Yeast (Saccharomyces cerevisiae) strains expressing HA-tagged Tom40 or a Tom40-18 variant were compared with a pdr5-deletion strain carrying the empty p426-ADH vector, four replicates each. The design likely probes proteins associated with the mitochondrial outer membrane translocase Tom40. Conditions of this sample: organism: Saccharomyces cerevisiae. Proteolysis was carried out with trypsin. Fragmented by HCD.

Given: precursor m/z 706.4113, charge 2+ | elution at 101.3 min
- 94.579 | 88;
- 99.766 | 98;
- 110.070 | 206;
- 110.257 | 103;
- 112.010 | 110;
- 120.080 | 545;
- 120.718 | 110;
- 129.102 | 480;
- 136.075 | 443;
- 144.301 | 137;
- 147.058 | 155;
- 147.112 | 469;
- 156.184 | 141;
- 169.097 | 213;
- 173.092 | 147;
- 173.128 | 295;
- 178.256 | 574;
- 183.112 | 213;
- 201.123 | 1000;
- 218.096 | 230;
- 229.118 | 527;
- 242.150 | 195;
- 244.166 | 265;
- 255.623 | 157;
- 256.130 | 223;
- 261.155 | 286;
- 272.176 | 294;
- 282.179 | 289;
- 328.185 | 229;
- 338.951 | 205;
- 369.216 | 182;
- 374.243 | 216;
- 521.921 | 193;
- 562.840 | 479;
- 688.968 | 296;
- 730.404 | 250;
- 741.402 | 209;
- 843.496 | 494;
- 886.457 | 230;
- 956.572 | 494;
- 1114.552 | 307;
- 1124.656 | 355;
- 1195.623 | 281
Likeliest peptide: LSSPALLQEVLNK, probability 0.99
Modified residues: none; Mass error: -0.1 ppm; Matched intensity: 45%; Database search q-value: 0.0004; Precursor neutral mass: 1410.808 Da; Stretches of unproven order: L1-S2, P4-A5, Q8-V10
Peak identities: {"y1": 147.112, "y2": 261.155, "y3": 374.243, "y6": 730.404, "y7": 843.496, "y8": 956.572, "y10": 1124.656, "y10++": 562.840, "b2": 201.123, "y1-H2O": 129.102, "b2-H2O": 183.112, "a2": 173.128, "int SPA": 256.130, "int PAL": 282.179}